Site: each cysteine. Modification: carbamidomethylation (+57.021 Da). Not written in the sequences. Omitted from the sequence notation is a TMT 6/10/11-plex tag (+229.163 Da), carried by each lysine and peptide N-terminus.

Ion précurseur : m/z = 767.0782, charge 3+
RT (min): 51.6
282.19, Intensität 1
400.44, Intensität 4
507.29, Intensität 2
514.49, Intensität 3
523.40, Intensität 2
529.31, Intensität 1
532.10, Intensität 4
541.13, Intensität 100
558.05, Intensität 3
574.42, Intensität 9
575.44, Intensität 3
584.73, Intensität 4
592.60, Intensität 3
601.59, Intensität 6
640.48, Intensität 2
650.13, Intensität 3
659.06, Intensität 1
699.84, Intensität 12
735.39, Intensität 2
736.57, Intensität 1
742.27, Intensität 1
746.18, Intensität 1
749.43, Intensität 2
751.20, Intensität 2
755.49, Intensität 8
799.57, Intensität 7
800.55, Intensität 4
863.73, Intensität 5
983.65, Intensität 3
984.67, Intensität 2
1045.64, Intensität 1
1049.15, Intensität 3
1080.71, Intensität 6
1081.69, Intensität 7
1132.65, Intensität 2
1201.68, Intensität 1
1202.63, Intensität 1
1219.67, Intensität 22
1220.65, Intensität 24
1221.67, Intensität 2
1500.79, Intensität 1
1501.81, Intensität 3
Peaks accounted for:
  541.13 y8²⁺
  1219.67 b10
  574.42 y3
  799.57 y5
  1080.71 y8
  601.59 b10-H2O²⁺
  863.73 b15²⁺
  584.73 y9²⁺
  400.44 y5²⁺
  800.55 y5 isotope
  558.05 b9-H2O²⁺
  650.13 b11-H2O²⁺
  983.65 y7
  751.20 b13²⁺
  984.67 y7 isotope
  1132.65 b9
  1045.64 b8
  1500.79 b13
Best match: LPQSSSSESSPPSPQPTK 90%
Mods: only the fixed ones
Molecular formula: C93[13C]8H165N23[15N]2O35
Protein's organism: Homo sapiens
Measured neutral mass: 2298.213 Da
Order not fixed by the main ion series: L1-E8, P12-S13, P14-Q15, P16-K18

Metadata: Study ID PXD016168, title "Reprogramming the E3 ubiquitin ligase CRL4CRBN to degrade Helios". Taxonomy: Homo sapiens. Conditions of this sample: run type: fraction series; strain: Jurkat; material: cells; health: T-cell acute lymphoblastic leukemia cell line; time: 4 hours; tmt channels: vehicle (DMSO) x3, ALV1 1 µM, ALV2 1 µM; fraction: 22. Cleaved with trypsin. The instrument in this experiment was Orbitrap Fusion Lumos; ions were fragmented by CID. The fragment scans are low resolution (about ±0.5 m/z).